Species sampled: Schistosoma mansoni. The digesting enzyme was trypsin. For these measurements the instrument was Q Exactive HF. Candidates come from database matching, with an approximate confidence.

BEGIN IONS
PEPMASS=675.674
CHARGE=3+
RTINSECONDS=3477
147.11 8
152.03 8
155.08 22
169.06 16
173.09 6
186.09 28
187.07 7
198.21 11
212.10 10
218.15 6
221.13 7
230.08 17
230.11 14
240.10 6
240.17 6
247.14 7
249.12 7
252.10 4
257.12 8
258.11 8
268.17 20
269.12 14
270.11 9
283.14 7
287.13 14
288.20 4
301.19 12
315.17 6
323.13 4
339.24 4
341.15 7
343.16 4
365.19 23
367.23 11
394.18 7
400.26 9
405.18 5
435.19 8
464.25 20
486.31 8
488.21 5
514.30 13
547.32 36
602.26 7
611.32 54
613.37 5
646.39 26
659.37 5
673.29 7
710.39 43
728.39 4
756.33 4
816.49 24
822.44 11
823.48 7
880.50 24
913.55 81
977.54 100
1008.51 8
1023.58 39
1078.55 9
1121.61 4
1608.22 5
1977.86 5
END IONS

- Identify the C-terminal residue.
  The residue is lysine (K).

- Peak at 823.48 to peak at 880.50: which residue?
  A residue mass of 57.02, that of glycine (G), matches the observed gap of 57.02.

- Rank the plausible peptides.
  GQTFGEATQQPGLVFVM[Oxidation]AK
ID confidence: 0.99

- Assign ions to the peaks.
  y1+ = 147.11, int PG = 155.08, b2-NH3+ = 169.06, int AT = 173.09, b2+ = 186.09, int GE = 187.07, int QT-H2O = 212.10, y2+ = 218.15, int TF-CO = 221.13, int QT = 230.11, int GEA-H2O = 240.10, int VF = 247.14, int TF = 249.12, int QQ = 257.12, int GEA = 258.11, int PGL = 268.17, b3-H2O+ = 269.12, b3-NH3+ = 270.11, int QPG = 283.14, b3+ = 287.13, y3-CH4SO+ = 301.19, y3+ = 365.19, int PGLV = 367.23, y4-CH4SO+ = 400.26, int FGEA = 405.18, int TFGE = 435.19, y4+ = 464.25, int PGLVF = 514.30, y5-CH4SO+ = 547.32, b6-H2O+ = 602.26, y5+ = 611.32, int PGLVFV = 613.37, y6-CH4SO+ = 646.39, b7-H2O+ = 673.29, y6+ = 710.39, y8-CH4SO+ = 816.49, y7+ = 823.48, y8+ = 880.50, y9-CH4SO+ = 913.55, y9+ = 977.54

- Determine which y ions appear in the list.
  y1, y2, y3, y4, y5, y6, y7, y8 and y9.

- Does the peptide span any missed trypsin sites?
  Missed sites: 0.

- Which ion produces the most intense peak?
  The identity of the m/z 977.54 peak is y9+: the last 9 residues (PGLVFVMAK), charge 1+.

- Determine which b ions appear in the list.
  b2 and b3.